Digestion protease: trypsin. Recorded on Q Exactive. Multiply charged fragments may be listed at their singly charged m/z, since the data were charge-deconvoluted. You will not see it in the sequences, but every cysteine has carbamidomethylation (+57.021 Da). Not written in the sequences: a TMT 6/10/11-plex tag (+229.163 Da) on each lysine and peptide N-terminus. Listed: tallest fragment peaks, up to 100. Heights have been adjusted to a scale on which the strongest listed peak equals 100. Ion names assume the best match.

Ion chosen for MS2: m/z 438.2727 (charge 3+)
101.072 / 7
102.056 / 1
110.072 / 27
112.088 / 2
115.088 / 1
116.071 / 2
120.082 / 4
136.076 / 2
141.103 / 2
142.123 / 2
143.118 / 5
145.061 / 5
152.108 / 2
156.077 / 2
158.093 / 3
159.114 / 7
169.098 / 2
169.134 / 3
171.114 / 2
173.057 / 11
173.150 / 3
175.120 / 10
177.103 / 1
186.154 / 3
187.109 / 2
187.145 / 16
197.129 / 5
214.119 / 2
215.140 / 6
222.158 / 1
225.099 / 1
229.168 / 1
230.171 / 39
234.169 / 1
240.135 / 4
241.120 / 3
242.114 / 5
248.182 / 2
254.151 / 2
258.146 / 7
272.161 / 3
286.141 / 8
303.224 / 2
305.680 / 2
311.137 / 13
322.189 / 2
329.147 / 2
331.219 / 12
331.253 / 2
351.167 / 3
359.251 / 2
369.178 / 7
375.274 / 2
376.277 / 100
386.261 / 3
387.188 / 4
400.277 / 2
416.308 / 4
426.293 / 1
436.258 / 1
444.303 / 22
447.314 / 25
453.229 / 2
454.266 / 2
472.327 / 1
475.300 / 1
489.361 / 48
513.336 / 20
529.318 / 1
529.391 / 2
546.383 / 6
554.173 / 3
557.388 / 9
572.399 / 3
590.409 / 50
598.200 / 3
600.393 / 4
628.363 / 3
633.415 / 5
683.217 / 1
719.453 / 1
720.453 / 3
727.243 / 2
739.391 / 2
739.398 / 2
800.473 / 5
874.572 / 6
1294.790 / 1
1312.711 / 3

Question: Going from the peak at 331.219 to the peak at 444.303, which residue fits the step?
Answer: The spacing of 113.084 matches leucine or isoleucine (L/I), whose residue mass is 113.084.

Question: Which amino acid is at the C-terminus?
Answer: Residue: lysine (K).

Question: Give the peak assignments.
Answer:
  101.07 imm Q
  110.07 imm H
  230.17 intact tag
  303.22 a1
  305.68 y3-H2O++
  331.22 b1
  359.25 y1-NH3
  376.28 y1
  416.31 a2
  426.29 b2-H2O
  444.30 b2
  513.34 y2
  529.39 a3
  557.39 b3
  628.36 y3
  739.39 y4-NH3
  800.47 b5

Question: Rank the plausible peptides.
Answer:
* TLLQDHK [near certain]

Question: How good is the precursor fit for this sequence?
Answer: The deviation from the calculated m/z of 438.2712 is +3.5 ppm.